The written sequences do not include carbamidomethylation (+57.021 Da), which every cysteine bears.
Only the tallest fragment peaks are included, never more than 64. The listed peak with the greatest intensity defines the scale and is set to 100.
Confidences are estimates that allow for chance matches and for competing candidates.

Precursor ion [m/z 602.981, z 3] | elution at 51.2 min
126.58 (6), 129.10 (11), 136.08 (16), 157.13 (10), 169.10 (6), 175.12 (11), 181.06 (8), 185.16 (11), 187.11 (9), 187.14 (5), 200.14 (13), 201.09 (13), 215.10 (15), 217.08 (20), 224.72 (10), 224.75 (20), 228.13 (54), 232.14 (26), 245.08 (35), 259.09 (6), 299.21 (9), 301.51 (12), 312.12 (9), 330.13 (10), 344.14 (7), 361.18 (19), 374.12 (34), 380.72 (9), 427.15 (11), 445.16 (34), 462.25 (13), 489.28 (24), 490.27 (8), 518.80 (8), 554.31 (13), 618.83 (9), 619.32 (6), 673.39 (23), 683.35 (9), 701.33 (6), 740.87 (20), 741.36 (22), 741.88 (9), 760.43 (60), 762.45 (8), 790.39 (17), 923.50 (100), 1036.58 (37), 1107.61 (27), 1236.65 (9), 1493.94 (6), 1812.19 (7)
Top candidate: GGIVDEEALYSALKEGR
Match confidence: secure
Not ruled out: -
Modifications: none; Molecular formula: C78H127N21O28; Bonds covered: 13 of 16; Measured neutral mass: 1805.921 Da; Residues the ladder does not order: G1-I3, A12-L13
Fragment assignments:
923.50: y8
760.43: y7
228.13: b3
1036.58: y9
245.08: internal-DE
445.16: internal-DEEA
374.12: internal-DEE
1107.61: y10
232.14: y2
489.28: y4
673.39: y6
741.36: y13^2 13C
740.87: y13^2
217.08: internal-DE-CO
361.18: y3
790.39: y14^2
136.08: imm(Y)
215.10: internal-VD
554.31: y10^2
462.25: y8^2
201.09: internal-EA
200.14: a3
175.12: y1
330.13: internal-EEA
683.35: y12^2
312.12: internal-EEA-H2O
1236.65: y11
618.83: y11^2
380.72: y7^2
187.11: internal-VD-CO
518.80: y9^2
344.14: internal-VDE
259.09: internal-EE

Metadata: The sample derives from Streptomyces peucetius subsp. caesius. Proteolytic enzyme: trypsin. Fragment spectra were generated by HCD and measured on Q Exactive HF.